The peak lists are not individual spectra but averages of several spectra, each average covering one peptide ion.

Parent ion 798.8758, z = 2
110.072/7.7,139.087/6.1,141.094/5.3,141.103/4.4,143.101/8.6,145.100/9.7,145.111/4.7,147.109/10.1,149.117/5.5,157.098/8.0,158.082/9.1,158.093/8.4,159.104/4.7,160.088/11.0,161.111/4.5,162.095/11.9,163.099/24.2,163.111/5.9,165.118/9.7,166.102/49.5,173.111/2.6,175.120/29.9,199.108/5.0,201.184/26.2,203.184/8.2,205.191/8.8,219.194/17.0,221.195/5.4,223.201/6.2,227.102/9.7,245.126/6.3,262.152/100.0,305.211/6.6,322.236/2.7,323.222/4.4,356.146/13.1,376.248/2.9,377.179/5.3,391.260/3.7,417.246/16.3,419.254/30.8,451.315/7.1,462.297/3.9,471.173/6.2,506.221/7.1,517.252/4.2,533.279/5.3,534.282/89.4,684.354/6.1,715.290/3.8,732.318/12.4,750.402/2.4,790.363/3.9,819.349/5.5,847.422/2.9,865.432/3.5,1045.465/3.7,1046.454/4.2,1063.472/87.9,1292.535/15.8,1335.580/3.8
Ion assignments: 175.120 [y1] | 262.152 [y2] | 377.179 [y3] | 506.221 [y4] | 732.318 [y6] | 819.349 [y7] | 1063.472 [y9] | 419.254 [b1] | 534.282 [b2] | 865.432 [b5] | 158.093 [y1-NH3] | 245.126 [y2-NH3] | 715.290 [y6-NH3] | 1045.465 [y9-H2O] | 1046.454 [y9-NH3] | 517.252 [b2-NH3] | 847.422 [b5-H2O] | 391.260 [a1] | 790.363 [prec-NH3++] | 199.108 [PE-CO internal] | 227.102 [PE internal] | 356.146 [PEE internal] | 471.173 [PEED internal] | 305.211 [cleaved tag]
Sequences that fit:
  [+304.2054]-NDPFSPEEDSR, 99%
Elemental formula: C60[13C]7H101N18[15N]O26; Share of listed intensity explained: 57%; Cleavages seen: 8 of 10; Source protein: Esterase FrsA (frsA, P04335); Taxon: Escherichia coli

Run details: Sample: Escherichia coli. Fragmentation used: HCD.